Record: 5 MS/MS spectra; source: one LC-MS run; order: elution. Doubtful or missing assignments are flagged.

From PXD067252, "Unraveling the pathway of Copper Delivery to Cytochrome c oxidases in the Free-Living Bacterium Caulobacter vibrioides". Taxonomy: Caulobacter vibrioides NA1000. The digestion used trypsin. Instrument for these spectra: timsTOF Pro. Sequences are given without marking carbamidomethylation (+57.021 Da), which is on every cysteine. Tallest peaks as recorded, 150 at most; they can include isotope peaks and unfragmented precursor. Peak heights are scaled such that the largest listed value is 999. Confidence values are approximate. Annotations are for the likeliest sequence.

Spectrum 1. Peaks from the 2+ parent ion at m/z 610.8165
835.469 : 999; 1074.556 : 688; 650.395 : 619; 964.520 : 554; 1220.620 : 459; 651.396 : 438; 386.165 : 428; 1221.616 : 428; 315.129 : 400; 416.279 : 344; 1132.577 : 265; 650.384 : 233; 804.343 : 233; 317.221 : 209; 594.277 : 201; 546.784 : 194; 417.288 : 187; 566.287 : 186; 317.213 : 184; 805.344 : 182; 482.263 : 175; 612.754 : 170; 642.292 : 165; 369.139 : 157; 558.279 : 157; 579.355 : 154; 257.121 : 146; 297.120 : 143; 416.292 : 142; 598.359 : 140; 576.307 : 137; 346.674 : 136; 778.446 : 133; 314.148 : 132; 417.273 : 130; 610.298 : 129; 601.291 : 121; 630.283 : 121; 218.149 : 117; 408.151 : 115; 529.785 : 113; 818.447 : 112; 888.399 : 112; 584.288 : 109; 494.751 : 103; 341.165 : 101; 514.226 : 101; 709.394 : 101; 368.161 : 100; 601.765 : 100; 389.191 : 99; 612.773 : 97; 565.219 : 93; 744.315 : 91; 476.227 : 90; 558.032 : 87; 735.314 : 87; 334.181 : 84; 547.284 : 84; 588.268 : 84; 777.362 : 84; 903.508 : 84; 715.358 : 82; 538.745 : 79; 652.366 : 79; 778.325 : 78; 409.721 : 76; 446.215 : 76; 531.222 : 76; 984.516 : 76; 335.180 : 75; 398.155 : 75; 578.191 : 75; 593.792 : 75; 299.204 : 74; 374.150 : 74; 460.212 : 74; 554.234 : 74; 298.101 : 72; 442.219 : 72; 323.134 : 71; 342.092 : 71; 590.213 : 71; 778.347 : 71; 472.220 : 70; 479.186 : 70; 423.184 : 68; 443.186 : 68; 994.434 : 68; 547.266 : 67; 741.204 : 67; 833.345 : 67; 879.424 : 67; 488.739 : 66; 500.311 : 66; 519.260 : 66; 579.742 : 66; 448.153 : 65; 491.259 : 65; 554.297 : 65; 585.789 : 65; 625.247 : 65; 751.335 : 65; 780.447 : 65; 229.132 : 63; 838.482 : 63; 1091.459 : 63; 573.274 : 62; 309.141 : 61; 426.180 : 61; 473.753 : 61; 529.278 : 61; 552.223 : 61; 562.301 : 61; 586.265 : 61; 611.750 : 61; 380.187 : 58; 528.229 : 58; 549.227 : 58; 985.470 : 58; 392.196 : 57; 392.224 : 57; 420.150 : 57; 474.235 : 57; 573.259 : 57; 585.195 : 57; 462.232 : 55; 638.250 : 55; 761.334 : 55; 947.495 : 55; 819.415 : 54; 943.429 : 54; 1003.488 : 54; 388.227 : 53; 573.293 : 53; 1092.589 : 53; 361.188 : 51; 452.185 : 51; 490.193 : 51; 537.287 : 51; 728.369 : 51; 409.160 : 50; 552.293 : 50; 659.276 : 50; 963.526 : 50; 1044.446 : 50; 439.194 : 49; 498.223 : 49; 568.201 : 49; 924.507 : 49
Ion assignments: 835.469 is y8 | 964.520 is y9 | 1220.620 is prec | 386.165 is b4 | 1221.616 is prec 13C | 315.129 is GQQ[+0.9840] internal | 1132.577 is y11-NH3 | 650.384 is y6 | 317.221 is y3 | 546.784 is y10++ | 642.292 is b7 | 369.139 is b4-NH3 | 579.355 is y5 | 257.121 is b3 | 416.292 is y4 | 778.446 is y7 | 218.149 is y2 | 818.447 is y8-NH3 | 368.161 is b4-H2O | 547.284 is y10++ 13C | 409.721 is y8-NH3++ | 443.186 is b5 | 625.247 is b7-NH3 | 229.132 is a3 | 985.470 is b10-H2O | 462.232 is QAYV internal | 947.495 is y9-NH3 | 1003.488 is b10 | 1092.589 is y10
Interpretation: AGQQ[+0.9840]GQAYVVAK, 0.98
Calculated monoisotopic mass: 1219.6197 Da
Neutral mass: 1219.618 Da

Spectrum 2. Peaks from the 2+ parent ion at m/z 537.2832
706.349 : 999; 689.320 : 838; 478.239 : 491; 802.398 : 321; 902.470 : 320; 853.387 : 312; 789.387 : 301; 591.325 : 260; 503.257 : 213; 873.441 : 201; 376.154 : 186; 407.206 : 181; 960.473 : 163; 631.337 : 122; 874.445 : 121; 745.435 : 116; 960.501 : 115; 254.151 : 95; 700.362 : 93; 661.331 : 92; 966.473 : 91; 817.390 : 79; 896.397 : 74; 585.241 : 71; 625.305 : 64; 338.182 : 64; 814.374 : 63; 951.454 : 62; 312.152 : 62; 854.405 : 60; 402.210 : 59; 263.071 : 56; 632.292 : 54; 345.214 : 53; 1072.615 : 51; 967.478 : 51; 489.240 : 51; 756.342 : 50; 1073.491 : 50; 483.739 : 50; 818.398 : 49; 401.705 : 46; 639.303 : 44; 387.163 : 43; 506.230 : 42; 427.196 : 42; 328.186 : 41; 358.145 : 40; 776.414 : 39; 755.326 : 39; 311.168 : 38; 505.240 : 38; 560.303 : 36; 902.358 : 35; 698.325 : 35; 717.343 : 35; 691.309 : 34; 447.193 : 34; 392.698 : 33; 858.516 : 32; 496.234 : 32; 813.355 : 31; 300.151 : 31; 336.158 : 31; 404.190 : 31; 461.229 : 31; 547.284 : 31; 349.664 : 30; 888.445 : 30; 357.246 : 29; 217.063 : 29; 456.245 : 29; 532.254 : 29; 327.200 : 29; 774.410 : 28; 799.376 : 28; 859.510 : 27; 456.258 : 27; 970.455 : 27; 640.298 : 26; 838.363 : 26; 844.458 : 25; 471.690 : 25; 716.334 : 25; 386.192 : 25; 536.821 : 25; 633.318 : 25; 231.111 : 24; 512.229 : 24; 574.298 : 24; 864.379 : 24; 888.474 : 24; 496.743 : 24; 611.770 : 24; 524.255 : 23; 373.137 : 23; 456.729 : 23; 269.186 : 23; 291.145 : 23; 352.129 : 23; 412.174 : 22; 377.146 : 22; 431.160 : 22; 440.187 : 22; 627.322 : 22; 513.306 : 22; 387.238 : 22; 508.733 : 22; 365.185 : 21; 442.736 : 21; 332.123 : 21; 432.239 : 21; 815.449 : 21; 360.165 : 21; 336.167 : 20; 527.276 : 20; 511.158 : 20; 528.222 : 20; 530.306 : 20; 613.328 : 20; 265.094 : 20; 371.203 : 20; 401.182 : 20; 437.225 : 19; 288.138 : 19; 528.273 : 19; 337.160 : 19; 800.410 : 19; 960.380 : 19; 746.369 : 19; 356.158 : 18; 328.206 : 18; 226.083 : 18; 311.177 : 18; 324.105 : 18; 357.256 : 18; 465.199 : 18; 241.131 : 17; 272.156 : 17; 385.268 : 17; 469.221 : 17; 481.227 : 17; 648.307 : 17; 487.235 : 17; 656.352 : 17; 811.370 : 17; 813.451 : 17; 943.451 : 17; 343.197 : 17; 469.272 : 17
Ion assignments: 689.320 is y6 | 802.398 is y7 | 503.257 is y4 | 873.441 is y8 | 960.473 is y9 | 874.445 is y8 13C | 254.151 is b3-H2O | 632.292 is y5 | 401.705 is y7++ | 387.163 is y3-NH3 | 392.698 is y7-H2O++ | 336.158 is y6-H2O++ | 404.190 is y3 | 437.225 is y8++ | 528.273 is prec-H2O++ | 272.156 is b3 | 943.451 is y9-NH3
Interpretation: LSALGEVNDR, 0.99
Calculated monoisotopic mass: 1072.5513 Da
Neutral mass: 1072.552 Da
Peptide ends: one end was not made by the enzyme

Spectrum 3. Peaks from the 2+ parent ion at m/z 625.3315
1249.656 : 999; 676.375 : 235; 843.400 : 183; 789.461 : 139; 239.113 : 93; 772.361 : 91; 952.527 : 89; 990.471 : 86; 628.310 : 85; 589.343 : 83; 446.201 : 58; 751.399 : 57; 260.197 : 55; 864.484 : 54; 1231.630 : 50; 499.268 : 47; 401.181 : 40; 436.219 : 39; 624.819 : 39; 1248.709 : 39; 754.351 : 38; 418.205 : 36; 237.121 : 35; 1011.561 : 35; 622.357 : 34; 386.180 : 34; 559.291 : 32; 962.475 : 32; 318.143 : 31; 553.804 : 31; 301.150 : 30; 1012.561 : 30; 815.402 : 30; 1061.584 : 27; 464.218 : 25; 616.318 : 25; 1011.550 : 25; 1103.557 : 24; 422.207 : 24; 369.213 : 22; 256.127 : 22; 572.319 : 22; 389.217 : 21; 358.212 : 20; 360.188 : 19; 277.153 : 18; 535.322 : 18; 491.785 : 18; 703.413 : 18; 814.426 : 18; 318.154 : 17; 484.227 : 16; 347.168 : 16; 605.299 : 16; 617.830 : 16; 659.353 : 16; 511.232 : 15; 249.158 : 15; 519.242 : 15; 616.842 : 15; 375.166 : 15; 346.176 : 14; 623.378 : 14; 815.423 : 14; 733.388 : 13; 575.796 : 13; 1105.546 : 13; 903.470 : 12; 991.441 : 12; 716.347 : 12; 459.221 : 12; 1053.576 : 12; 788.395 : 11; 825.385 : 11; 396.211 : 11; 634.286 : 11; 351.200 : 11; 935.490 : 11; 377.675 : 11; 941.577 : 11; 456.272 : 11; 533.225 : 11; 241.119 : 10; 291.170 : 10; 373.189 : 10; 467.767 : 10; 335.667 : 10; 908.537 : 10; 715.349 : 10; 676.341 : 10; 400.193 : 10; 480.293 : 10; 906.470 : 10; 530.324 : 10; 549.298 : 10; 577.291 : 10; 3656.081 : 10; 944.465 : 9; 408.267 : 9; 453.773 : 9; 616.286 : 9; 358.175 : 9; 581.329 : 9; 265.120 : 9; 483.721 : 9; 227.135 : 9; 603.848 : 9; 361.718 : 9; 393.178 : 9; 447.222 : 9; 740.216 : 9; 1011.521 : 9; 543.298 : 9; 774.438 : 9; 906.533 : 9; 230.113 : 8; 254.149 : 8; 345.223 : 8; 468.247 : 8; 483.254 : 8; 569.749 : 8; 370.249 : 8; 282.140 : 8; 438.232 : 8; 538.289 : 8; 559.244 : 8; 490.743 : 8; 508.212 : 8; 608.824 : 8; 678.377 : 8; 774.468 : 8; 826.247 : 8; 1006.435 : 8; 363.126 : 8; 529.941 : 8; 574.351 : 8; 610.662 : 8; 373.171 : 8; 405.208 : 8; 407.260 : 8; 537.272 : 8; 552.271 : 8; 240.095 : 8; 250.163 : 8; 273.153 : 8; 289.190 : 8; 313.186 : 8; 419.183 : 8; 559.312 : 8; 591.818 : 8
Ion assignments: none made
Interpretation: no peptide assigned
Neutral mass: 1248.648 Da

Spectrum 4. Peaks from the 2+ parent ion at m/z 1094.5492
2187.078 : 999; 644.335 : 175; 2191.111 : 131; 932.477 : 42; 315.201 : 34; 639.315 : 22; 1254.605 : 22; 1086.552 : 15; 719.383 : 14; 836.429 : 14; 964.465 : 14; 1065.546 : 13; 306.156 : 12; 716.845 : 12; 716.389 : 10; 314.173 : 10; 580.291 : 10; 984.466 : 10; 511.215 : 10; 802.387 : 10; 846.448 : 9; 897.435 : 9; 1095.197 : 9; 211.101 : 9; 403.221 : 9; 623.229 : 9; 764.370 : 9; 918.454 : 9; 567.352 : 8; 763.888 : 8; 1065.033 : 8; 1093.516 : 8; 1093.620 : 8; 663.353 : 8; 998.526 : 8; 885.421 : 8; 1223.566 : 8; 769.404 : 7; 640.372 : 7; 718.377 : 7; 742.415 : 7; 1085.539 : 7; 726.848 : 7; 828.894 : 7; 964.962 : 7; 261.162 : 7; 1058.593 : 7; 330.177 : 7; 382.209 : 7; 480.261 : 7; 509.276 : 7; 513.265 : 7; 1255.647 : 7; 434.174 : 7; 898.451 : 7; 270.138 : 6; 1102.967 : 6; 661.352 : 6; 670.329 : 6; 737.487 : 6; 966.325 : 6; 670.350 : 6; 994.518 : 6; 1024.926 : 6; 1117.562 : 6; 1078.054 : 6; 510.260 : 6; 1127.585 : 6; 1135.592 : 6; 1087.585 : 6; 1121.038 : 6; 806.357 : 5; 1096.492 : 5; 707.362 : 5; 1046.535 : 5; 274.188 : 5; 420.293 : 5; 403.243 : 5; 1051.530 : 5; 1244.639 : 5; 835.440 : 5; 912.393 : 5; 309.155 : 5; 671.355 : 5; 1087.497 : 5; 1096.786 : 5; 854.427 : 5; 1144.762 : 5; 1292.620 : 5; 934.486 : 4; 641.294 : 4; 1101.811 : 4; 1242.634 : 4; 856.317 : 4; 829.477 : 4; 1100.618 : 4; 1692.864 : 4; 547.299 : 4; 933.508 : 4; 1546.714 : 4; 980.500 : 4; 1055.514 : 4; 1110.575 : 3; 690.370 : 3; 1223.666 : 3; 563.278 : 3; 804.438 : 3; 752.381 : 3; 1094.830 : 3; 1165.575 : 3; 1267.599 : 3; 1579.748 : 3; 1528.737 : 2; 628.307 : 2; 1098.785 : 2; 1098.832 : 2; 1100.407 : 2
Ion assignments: 2187.078 is prec | 932.477 is y7 | 639.315 is y4 | 1254.605 is y10 | 719.383 is b7 13C | 306.156 is y2 | 716.845 is b14-NH3++ | 846.448 is b8 | 718.377 is b7 | 1085.539 is prec-NH3++ | 726.848 is y12-NH3++ | 261.162 is b2 | 330.177 is b3-H2O | 661.352 is b6 | 1117.562 is y9 | 1046.535 is y8 | 835.440 is y6 | 628.307 is b12++
Interpretation: FLSALEGQSHANPPVWFMR selected as M+1, 0.55
Neutral mass: 2187.084 Da (M+1 peak)

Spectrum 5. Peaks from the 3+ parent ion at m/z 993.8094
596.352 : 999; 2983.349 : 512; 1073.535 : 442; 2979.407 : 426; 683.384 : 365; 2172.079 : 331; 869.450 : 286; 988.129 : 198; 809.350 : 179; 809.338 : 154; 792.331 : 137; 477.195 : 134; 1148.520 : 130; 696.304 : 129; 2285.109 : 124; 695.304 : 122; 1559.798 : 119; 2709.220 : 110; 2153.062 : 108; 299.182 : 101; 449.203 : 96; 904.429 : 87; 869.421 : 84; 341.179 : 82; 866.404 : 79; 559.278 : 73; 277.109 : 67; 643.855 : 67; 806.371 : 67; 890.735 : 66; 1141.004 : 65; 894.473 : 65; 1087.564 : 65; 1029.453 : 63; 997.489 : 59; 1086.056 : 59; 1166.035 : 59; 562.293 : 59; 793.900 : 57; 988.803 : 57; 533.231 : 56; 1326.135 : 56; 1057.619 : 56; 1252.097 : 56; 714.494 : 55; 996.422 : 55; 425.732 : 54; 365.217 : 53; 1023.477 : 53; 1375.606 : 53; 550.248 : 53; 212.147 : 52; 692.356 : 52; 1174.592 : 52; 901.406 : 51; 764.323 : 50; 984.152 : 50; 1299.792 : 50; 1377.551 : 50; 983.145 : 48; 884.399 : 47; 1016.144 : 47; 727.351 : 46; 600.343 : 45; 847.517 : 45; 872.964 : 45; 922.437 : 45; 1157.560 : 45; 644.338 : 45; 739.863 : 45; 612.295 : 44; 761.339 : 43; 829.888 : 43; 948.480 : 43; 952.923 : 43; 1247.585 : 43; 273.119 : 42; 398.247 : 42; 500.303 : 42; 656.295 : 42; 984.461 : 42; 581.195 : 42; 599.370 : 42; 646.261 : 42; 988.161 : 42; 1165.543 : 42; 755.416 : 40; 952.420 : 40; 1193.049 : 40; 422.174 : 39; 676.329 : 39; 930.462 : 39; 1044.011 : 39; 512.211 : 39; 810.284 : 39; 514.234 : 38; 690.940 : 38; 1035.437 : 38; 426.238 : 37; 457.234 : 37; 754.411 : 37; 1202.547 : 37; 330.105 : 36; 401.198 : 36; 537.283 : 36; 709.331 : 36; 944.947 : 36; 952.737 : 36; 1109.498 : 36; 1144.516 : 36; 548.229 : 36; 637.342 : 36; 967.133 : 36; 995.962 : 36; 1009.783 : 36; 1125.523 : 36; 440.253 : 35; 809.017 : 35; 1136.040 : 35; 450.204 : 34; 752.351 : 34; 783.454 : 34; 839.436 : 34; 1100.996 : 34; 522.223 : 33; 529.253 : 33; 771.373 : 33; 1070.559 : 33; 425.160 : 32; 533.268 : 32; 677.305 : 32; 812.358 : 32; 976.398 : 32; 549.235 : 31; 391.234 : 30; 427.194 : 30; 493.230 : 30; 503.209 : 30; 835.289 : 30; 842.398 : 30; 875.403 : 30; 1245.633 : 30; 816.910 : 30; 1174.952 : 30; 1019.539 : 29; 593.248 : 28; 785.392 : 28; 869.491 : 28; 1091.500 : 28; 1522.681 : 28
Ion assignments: 596.352 is y6 | 1073.535 is y11 | 2979.407 is prec | 683.384 is y7 | 869.450 is y9 | 988.129 is prec-NH3+++ | 809.350 is b7 | 792.331 is b7-NH3 | 477.195 is b4 | 2285.109 is y23 | 695.304 is b6 | 1559.798 is y16 | 2153.062 is y22-H2O | 449.203 is a4 | 1086.056 is y22++ | 1252.097 is y25++ | 365.217 is PPVA internal | 692.356 is y14-H2O++ | 1174.592 is y12 | 1157.560 is y12-NH3 | 644.338 is y13++ | 612.295 is PSQDLA internal | 273.119 is TGN internal | 754.411 is y8 | 548.229 is b5 | 450.204 is a4 13C | 677.305 is b6-H2O | 976.398 is b9-NH3 | 427.194 is NPSQ internal
Interpretation: AEEFAFNPSQDLATGNLTGFN[+0.9840]ASPPVAGR, 0.85
Calculated monoisotopic mass: 2978.4046 Da
Neutral mass: 2978.406 Da